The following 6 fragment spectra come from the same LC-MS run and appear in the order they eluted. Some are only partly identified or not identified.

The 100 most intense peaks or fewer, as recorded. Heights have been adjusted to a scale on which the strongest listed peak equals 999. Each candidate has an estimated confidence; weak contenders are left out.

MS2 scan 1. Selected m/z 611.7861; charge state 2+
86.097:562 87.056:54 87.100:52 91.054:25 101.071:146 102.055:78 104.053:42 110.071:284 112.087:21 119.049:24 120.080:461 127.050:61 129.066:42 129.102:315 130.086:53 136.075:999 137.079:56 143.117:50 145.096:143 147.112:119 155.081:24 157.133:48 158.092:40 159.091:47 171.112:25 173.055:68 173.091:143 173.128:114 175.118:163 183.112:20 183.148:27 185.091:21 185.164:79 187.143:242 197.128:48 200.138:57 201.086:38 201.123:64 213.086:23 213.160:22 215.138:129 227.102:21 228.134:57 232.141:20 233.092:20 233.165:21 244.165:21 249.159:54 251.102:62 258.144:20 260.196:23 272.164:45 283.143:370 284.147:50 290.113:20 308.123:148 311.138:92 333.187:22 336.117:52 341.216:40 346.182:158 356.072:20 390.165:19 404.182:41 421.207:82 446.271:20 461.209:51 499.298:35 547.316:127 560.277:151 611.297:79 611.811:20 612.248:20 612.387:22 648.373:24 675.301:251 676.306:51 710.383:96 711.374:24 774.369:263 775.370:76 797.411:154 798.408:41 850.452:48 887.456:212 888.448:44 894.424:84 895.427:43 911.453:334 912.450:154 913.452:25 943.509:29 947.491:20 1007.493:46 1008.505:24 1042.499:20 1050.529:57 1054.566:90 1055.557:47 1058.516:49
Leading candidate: unidentified

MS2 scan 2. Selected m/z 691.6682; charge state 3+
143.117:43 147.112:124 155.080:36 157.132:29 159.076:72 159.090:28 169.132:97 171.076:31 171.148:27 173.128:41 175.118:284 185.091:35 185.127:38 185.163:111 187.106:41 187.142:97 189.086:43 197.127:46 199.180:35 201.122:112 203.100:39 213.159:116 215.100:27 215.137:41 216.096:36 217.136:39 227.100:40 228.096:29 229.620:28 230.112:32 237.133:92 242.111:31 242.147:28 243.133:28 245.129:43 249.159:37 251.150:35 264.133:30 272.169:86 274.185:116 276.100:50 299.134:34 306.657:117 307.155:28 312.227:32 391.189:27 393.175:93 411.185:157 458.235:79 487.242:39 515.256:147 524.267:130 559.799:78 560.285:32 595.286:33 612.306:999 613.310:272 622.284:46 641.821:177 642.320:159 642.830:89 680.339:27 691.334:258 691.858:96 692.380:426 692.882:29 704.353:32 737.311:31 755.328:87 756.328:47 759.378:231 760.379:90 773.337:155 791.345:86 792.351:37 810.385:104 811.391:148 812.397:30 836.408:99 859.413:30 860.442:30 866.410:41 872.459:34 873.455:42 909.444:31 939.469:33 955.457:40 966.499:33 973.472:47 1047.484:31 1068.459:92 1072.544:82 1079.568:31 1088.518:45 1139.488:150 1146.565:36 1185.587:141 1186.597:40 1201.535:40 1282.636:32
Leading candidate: STGSASTAGAPPSELFPGPGER
Reliability: high, 90%
Mods: none
Elemental formula: C88H137N25O33
What each peak is:
171.076,b2-18
175.118,y1
189.086,b2
216.096,internal-GSA
228.096,b3-18
229.620,y4^2+
230.112,internal-TAG
306.657,y6^2+
411.185,internal-PPSE
458.235,y4
515.256,y5
524.267,internal-PPSEL
595.286,y6-17
612.306,y6
613.310,y6 M+1
641.821,y12^2+
642.320,y12^2+ M+1
759.378,y7
760.379,y7 M+1
773.337,b10-18
791.345,b10
792.351,b10 M+1
872.459,y8
1088.518,y10
1185.587,y11
1186.597,y11 M+1
1201.535,b14
1282.636,y12

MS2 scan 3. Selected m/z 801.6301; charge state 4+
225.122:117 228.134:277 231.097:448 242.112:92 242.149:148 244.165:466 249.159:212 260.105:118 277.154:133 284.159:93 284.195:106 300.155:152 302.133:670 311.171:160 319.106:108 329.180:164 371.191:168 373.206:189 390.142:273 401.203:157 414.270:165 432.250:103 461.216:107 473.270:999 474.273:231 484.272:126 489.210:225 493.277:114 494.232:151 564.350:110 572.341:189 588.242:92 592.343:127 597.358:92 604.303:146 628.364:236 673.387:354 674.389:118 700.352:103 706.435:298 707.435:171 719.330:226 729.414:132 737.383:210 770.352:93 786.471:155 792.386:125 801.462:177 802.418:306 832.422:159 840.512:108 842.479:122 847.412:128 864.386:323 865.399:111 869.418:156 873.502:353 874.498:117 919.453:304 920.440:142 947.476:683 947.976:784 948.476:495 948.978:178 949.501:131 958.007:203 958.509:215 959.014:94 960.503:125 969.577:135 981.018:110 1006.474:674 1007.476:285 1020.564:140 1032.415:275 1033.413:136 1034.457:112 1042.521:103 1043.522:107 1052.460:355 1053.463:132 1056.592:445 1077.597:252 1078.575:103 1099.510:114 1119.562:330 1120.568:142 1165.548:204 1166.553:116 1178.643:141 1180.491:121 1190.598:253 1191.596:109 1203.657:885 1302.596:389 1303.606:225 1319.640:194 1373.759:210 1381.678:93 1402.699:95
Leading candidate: IYAEDPDNNFMPGAGPLVHLSTPSADMSTR
Reliability: high, 90%
Mods: none
Elemental formula: C138H211N37O47S2
What each peak is:
249.159,a2
277.154,b2
494.232,y4
864.386,y8
947.476,y19^2+
947.976,y19^2+ M+1
948.476,y19^2+ M+2
948.978,y19^2+ M+3
1032.415,b9
1033.413,b9 M+1
1034.457,y10-18
1052.460,y10
1053.463,y10 M+1
1165.548,y11
1166.553,y11 M+1
1302.596,y12
1303.606,y12 M+1
Probable second peptide in the scan: TEAVFSEEALIGIPK/2 at m/z 802.43, with b2 231.097, y2 244.165, b3 302.133, b4 401.203, y4 414.270, y8 840.512, y10 1056.592, b11 1190.598, y11 1203.657, y13 1373.759

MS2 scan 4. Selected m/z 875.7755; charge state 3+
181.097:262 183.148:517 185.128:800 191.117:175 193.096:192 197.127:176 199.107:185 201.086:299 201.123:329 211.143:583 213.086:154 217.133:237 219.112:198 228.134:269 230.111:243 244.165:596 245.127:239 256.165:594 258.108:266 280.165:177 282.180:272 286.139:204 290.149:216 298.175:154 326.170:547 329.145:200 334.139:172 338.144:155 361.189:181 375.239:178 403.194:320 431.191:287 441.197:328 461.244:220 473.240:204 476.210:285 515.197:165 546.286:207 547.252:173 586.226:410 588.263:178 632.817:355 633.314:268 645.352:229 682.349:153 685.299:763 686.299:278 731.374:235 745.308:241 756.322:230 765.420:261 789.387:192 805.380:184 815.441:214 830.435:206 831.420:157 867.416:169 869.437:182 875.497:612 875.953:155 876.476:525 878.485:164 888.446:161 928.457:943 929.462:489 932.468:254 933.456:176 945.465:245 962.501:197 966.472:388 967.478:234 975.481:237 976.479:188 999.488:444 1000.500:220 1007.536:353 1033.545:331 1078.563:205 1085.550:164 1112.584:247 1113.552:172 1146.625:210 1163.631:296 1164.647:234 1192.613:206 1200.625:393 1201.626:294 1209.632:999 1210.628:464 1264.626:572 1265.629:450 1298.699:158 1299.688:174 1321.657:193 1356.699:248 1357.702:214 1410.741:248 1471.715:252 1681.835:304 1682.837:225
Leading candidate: SITDNISYGLPTVPFEM[Oxidation]VVEAAQK
Reliability: high, 90%
Mods: oxidation on M17
Elemental formula: C117H185N27O39S
What each peak is:
201.123,b2
546.286,y5
632.817,y11^2+
633.314,y11^2+ M+1
645.352,y6
682.349,y12^2+
1200.625,y11-64
1201.626,y11-64 M+1
1264.626,y11
1265.629,y11 M+1
1299.688,y12-64

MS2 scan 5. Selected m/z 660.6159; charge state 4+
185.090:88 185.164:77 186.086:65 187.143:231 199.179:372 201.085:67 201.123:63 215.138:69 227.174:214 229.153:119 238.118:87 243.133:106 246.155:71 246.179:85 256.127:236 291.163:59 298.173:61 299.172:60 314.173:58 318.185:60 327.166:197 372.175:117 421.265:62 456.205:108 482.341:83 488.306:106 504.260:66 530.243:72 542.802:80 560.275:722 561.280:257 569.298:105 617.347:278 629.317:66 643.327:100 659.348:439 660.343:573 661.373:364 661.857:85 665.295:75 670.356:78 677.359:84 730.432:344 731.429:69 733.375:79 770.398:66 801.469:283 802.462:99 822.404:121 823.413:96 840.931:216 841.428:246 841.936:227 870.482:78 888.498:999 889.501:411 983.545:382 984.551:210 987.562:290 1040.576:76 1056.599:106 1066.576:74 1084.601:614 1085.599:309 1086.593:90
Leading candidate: LLVRPTSSETPSAAELVSAIEELVK
Reliability: very high, 99%
Mods: none
Elemental formula: C116H199N29O40
What each peak is:
185.090,internal-PS
199.179,a2
201.085,internal-AE
215.138,internal-EL-28
227.174,b2
229.153,y2-17
238.118,internal-PSA-18
243.133,internal-EL
246.179,y2
256.127,internal-PSA
327.166,internal-PSAA
372.175,internal-IEE
456.205,internal-PSAAE
482.341,b4
488.306,y4
542.802,b10^2+
617.347,y5
670.356,b13^2+
730.432,y6
731.429,y6 M+1
770.398,b15^2+
801.469,y7
870.482,y8-18
888.498,y8
889.501,y8 M+1
983.545,b9
984.551,b9 M+1
987.562,y9
1056.599,a10
1066.576,b10-18
1084.601,b10
1085.599,b10 M+1
1086.593,b10 M+2

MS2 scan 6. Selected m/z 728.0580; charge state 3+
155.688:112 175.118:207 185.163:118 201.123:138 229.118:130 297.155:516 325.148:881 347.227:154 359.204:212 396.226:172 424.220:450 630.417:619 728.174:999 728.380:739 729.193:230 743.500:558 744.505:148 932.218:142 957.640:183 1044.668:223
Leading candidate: [Gln->pyro-Glu]-QNVVFSSETYSTLIGLLLSK
Reliability: high, 90%
Mods: cyclisation to pyroglutamate on the N-terminus
Elemental formula: C100H160N22O32
What each peak is:
201.123,internal-LS
297.155,a3
325.148,b3
347.227,y3
396.226,a4
424.220,b4
630.417,y6
743.500,y7
744.505,y7 M+1
957.640,y9
1044.668,y10

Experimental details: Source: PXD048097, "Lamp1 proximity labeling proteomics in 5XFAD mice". The origin of the sample is Mus musculus. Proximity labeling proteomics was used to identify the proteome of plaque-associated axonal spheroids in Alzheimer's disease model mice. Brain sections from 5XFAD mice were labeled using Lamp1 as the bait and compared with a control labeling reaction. The protease here was trypsin. Instrument = Q Exactive; fragmentation = HCD.